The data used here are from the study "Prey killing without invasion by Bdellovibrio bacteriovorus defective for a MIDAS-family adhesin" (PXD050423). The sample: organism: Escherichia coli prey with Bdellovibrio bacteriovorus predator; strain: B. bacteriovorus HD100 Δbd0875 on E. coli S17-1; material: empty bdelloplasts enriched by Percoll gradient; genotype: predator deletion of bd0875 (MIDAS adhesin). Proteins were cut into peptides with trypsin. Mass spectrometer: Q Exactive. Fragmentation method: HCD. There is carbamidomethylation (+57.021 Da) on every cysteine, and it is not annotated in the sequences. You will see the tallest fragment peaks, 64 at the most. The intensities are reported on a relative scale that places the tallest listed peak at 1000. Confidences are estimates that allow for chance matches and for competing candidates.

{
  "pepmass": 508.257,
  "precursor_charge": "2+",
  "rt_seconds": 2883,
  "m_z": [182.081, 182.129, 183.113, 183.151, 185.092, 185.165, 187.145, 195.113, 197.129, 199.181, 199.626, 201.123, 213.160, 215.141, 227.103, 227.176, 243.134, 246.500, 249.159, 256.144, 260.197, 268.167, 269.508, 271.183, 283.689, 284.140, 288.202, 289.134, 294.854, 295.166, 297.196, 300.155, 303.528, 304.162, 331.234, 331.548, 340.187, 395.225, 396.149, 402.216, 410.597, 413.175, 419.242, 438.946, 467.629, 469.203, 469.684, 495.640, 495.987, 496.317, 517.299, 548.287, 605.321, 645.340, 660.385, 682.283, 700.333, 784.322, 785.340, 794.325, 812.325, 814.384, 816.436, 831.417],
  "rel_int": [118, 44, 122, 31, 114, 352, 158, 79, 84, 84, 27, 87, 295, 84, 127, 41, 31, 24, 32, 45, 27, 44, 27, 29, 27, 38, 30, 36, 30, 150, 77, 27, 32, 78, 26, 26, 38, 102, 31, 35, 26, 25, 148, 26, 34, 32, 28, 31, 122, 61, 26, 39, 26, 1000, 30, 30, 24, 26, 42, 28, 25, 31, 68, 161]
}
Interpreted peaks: 419.24: y3 +LMR | 548.29: y4 +E | 645.34: y5 +P | 831.42: y6 +W | 185.09: b2 +SP | 289.13: y2-NH3 | 402.22: y3-NH3 | 814.38: y6-NH3 | 340.19: internal PEL
ID: SPWPELMR (99%)
Chemical formula: C46H70N12O12S
Calculated monoisotopic mass: 1014.4957 Da
Bond coverage: 4 of 7
Neutral mass: 1014.499 Da
Order not shown by the fragments: S1-P2, L6-R8